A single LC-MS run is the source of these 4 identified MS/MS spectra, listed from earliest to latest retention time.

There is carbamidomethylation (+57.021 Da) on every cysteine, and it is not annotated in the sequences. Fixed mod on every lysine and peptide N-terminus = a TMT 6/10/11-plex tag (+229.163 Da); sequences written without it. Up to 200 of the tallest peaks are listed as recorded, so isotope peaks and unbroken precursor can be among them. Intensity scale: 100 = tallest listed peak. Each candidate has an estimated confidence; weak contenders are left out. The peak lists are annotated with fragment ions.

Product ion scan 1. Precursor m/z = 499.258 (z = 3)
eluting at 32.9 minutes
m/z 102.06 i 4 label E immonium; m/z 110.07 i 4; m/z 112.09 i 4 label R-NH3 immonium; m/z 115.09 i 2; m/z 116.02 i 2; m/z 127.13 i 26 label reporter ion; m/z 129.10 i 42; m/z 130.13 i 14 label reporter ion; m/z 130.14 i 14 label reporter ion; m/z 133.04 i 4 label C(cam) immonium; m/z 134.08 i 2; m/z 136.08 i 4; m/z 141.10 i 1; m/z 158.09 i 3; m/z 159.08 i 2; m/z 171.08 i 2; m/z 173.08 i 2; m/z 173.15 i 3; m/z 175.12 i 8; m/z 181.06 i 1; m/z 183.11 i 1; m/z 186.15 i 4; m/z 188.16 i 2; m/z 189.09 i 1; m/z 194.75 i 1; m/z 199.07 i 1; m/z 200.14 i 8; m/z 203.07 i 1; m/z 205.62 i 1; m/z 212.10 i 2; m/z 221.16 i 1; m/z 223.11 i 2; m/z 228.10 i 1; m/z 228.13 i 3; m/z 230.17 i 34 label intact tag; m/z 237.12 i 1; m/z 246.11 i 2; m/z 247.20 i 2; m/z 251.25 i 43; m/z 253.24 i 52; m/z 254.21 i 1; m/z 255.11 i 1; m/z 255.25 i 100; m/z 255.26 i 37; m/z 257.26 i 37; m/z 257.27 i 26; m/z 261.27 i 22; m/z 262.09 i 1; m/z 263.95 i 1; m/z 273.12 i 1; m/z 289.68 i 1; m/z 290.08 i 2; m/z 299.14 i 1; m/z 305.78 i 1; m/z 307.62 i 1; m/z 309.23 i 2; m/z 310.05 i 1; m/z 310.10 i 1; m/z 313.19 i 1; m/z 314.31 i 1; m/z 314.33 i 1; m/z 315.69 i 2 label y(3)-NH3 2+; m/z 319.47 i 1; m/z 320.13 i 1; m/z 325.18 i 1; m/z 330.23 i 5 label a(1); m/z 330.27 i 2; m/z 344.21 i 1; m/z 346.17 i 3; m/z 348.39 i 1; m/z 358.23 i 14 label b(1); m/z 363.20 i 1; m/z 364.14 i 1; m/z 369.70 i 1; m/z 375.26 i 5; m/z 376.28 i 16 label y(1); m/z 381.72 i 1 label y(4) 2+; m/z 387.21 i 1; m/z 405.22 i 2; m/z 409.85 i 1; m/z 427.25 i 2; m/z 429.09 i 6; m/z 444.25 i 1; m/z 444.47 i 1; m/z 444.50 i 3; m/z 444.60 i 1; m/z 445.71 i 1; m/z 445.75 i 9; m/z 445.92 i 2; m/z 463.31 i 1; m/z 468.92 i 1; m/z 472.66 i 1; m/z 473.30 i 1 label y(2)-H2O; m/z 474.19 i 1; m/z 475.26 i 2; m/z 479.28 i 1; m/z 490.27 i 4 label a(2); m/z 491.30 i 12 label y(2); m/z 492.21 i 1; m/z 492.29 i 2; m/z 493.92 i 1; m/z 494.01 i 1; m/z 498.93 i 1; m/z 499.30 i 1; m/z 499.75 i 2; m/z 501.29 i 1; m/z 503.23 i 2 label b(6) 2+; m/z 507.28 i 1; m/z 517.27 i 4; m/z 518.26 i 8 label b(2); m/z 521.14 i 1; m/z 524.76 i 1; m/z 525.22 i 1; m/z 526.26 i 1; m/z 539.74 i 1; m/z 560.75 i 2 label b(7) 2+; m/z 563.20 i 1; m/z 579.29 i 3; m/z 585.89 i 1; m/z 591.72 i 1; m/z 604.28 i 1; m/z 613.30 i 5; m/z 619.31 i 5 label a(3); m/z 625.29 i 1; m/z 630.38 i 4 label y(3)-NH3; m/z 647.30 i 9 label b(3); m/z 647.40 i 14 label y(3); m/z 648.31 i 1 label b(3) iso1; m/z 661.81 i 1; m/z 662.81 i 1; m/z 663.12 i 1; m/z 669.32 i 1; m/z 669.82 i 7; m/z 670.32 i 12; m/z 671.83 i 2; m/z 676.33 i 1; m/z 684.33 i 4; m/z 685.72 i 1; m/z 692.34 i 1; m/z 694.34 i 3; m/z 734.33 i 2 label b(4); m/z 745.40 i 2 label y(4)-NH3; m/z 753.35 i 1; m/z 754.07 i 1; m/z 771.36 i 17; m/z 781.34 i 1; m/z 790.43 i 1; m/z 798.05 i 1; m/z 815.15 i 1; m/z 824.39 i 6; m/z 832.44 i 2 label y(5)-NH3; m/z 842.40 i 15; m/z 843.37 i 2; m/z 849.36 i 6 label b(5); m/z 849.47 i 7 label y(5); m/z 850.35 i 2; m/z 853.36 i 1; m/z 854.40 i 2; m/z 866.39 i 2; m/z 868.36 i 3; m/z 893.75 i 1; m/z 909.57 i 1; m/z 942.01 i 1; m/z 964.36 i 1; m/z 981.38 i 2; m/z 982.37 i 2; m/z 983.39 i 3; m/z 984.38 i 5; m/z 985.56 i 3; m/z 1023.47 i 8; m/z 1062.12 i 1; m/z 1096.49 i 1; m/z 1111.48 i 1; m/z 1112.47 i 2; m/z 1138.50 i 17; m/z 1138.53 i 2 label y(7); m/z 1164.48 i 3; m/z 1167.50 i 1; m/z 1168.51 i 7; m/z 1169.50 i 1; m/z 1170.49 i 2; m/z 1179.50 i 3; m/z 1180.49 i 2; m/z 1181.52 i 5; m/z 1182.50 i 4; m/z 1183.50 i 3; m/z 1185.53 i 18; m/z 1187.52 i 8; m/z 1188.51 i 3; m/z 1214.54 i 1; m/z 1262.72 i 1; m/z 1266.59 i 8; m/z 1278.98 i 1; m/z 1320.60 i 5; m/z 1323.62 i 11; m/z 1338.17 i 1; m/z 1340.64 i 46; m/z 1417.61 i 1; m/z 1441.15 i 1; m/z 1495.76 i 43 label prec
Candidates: {"QCESDRDK": "90%"}
Bonds covered: 7 of 7
From protein: Desmoplakin a (A0A3Q2DHX6)
Position in protein: 1278-1285
Neutral mass: 1494.752 Da
Order not fixed by the main ion series: none

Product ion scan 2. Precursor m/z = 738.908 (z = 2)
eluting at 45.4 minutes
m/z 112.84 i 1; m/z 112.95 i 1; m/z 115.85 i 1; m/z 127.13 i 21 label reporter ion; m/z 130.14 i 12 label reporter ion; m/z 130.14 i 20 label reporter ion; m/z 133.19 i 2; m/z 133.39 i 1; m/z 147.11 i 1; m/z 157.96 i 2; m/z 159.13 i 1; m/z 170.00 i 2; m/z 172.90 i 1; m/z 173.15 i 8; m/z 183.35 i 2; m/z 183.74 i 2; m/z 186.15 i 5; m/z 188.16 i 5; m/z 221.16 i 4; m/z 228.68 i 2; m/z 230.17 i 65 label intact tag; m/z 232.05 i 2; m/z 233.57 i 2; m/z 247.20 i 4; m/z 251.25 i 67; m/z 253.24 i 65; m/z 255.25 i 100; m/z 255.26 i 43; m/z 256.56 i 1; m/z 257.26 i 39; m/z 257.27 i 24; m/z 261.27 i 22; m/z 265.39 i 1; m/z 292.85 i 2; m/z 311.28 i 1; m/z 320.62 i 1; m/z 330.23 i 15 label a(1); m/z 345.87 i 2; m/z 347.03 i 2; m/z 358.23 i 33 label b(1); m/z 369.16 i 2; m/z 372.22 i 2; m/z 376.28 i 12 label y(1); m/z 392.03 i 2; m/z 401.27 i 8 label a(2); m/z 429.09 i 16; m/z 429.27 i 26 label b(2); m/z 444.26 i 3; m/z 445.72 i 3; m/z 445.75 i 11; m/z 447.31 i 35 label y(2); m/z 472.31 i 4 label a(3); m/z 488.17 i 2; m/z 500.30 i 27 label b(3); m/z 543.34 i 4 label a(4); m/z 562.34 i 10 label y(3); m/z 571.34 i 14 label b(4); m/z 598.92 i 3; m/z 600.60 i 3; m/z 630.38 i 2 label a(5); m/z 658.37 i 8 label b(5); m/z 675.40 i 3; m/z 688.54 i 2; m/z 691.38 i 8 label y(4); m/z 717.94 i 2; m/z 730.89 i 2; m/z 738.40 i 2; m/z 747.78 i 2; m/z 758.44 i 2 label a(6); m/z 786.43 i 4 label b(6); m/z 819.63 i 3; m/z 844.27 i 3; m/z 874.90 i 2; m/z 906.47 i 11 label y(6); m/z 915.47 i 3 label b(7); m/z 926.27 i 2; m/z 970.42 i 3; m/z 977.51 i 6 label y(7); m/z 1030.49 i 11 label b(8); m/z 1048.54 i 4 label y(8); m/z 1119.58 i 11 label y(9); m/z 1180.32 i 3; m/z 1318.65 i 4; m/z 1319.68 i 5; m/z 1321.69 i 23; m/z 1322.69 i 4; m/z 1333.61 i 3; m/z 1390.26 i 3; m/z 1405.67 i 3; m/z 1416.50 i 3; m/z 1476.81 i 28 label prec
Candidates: {"QAAASQEDAK": "99%"}
Bonds covered: 9 of 9
From protein: Aminoacyl tRNA synthetase complex interacting multifunctional protein 1a (A0A3Q2FDV9)
Position in protein: 145-154
Neutral mass: 1475.801 Da
Order not fixed by the main ion series: none

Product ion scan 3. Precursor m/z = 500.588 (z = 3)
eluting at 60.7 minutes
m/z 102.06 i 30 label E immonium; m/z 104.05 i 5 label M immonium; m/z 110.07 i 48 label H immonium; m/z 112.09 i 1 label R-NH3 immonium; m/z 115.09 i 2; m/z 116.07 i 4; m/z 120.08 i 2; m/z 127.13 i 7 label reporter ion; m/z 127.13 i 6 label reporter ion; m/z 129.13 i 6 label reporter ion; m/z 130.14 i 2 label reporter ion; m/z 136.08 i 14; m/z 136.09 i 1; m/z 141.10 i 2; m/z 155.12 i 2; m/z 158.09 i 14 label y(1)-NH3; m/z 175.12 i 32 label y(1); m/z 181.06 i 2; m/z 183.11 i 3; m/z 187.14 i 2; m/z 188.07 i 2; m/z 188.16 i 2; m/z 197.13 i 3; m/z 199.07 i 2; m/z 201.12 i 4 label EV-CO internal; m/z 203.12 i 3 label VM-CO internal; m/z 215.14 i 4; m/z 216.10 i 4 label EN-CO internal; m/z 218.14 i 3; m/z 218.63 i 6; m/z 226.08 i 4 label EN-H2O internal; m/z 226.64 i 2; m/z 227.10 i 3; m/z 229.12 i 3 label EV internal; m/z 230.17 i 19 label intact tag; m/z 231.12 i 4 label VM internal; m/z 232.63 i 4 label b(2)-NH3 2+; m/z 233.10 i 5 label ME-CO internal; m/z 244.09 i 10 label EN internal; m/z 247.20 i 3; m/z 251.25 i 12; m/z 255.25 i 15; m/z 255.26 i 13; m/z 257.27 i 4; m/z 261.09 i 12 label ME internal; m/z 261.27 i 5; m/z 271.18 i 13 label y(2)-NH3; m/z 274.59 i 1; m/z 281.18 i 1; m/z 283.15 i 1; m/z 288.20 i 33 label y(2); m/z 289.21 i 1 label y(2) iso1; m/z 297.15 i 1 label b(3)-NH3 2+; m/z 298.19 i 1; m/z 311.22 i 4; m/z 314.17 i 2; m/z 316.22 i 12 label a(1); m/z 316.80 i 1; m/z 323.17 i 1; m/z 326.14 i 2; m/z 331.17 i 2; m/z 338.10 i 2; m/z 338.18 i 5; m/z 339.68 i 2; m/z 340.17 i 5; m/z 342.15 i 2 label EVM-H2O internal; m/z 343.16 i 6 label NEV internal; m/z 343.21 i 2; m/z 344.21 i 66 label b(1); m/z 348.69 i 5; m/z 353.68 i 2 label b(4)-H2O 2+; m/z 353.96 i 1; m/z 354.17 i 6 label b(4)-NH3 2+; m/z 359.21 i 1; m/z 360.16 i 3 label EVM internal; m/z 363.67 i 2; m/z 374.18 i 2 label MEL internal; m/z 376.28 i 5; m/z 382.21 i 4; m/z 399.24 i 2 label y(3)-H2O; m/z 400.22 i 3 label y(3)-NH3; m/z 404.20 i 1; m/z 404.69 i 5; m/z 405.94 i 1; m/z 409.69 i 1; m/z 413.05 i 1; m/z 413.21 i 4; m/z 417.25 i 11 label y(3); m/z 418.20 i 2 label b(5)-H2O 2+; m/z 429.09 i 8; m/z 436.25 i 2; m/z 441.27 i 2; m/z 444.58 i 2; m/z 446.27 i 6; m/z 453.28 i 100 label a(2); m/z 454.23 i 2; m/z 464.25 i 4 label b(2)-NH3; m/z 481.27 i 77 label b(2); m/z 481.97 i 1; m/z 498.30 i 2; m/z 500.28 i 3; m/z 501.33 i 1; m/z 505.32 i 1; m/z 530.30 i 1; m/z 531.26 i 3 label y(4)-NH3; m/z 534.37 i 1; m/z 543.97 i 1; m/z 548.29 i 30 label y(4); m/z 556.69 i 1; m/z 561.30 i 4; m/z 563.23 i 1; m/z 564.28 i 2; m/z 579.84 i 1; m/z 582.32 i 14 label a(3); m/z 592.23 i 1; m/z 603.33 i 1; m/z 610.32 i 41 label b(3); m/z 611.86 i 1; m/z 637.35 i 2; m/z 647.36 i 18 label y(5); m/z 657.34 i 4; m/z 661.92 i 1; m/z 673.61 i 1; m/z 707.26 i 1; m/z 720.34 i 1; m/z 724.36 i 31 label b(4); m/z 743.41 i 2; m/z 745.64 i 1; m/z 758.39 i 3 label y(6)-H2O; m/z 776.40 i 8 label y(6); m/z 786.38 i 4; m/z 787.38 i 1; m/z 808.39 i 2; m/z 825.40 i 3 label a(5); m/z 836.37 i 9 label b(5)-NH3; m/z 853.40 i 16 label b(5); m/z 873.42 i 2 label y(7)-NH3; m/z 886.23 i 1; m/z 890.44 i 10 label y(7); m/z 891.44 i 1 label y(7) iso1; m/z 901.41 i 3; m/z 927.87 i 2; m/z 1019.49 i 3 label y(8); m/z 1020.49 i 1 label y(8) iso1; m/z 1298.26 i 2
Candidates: {"NHENEVMELR": "99%"}
Bonds covered: 9 of 9
Neutral mass: 1498.742 Da
Order not fixed by the main ion series: none

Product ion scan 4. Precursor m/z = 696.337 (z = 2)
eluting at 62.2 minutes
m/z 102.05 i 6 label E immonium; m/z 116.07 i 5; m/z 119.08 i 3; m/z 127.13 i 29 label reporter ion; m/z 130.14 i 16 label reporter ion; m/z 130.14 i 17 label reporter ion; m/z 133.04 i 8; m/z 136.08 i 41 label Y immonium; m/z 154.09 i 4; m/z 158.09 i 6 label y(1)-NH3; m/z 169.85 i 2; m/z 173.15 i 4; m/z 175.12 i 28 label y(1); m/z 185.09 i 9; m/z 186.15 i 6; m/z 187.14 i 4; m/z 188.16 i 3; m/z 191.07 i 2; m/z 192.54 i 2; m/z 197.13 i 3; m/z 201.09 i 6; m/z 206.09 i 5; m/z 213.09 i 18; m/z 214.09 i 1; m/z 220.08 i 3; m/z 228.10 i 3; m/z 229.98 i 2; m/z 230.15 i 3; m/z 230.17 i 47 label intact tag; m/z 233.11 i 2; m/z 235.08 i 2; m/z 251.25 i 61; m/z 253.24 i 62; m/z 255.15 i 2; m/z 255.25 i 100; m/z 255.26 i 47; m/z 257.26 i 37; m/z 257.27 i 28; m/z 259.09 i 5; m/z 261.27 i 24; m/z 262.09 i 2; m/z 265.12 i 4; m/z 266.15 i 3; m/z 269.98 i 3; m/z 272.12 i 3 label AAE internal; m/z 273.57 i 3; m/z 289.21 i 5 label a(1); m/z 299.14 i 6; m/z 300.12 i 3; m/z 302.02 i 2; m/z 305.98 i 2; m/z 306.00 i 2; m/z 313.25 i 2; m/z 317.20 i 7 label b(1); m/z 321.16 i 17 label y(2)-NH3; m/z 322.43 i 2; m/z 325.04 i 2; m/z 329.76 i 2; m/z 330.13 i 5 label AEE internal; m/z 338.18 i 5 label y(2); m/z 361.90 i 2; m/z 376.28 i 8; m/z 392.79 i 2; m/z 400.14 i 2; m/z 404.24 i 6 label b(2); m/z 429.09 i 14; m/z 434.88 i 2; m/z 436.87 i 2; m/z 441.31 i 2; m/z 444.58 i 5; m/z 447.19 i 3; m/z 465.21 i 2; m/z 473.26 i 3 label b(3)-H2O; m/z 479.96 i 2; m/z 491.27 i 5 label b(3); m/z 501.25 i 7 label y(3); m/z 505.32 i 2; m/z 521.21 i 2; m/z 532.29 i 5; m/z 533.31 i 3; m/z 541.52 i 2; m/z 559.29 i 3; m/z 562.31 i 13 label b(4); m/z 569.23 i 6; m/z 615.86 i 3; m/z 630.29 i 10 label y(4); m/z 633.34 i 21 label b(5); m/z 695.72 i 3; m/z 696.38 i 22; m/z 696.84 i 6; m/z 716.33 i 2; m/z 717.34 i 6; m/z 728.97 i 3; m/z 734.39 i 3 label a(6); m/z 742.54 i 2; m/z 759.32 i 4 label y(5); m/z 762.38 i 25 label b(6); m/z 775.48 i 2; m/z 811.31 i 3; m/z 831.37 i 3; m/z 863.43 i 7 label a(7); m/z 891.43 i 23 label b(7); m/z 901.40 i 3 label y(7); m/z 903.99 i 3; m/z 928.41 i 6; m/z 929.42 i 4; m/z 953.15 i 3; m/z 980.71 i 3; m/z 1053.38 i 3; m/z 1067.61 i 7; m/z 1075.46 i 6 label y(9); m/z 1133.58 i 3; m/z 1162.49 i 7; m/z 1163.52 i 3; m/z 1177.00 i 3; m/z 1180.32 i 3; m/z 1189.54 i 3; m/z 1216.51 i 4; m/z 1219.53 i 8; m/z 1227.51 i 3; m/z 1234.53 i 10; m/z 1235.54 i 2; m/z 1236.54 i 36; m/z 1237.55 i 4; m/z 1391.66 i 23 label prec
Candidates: {"SSSAAEEYYR": "99%"}
Bonds covered: 9 of 9
From protein: Nuclear receptor coactivator 5 (A0A3Q2E4F9)
Position in protein: 44-53
Neutral mass: 1390.659 Da
Order not fixed by the main ion series: none

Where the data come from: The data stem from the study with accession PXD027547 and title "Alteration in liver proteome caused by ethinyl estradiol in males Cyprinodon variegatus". Sample origin: Cyprinodon variegatus. Sample details: run type: fraction series; material: liver; sex: male; TMT mix: 5 ethinyl estradiol 100 ng/L pools and 5 solvent control (DMSO) pools; time: 7 days exposure. Enzyme: trypsin. Measurements were performed with LTQ Orbitrap Elite as the instrument.